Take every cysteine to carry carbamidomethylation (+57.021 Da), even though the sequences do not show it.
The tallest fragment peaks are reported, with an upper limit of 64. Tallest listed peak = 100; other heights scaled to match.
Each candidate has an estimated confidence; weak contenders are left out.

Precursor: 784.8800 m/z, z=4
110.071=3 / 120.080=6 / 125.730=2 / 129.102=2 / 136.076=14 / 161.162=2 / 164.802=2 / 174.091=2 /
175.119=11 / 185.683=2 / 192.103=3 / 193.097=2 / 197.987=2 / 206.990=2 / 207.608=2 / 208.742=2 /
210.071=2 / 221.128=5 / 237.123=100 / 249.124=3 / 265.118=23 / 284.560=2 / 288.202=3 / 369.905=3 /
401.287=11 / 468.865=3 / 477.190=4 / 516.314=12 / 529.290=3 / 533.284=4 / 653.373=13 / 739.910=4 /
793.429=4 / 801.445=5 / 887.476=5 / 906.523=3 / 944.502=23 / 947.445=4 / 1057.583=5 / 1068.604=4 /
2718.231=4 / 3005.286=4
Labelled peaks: immonium H = 110.071, immonium F = 120.080, immonium Y = 136.076, y1 = 175.119, a2 = 237.123, b2 = 265.118, y2 = 288.202, y3 = 401.287, b4-H2O = 477.190, y4 = 516.314, y9 2+ = 529.290, y5 = 653.373, y7 = 887.476, y8 = 944.502, y9 = 1057.583, b23-H2O = 2718.231
Top candidate: TYTETVN(deam)HHYLLFQDTDLGSFHDLLR (confidence 0.55); else TYTETVNHHYLLFQ(deam)DTDLGSFHDLLR (confidence 0.35)
Localization is not certain.
From protein: General transcription factor 3C polypeptide 2 (GTF3C2, Q8WUA4)
Protein positions: 786-811

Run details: Sample source (organism): Homo sapiens. Proteolysis was carried out with trypsin. Frag. method: HCD.